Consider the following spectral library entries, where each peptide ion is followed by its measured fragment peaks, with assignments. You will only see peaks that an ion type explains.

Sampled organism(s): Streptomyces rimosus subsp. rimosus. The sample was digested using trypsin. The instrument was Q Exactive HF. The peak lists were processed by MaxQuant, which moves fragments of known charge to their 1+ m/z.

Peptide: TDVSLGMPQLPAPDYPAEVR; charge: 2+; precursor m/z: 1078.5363
1) 175.119, 111 "y1+"
2) 201.123, 33 "SL internal"
3) 217.081, 37 "b2+"
4) 226.119, 120 "PQ internal"
5) 274.187, 40 "y2+"
6) 339.204, 115 "PQL internal"
7) 555.279, 84 "b6-H2O+"
8) 571.323, 92 "y5+"
9) 573.288, 45 "b6+"
10) 686.318, 53 "b7-H2O+"
11) 704.330, 42 "b7+"
12) 734.385, 309 "y6+"
13) 946.463, 140 "y8+"
14) 1017.506, 46 "y9+"
15) 1114.555, 760 "y10+"
16) 1227.645, 102 "y11+"
17) 1452.750, 999 "y13+"
18) 1640.818, 61 "y15+"
19) 1641.808, 104 "y15+ iso1"
Certainty: 99%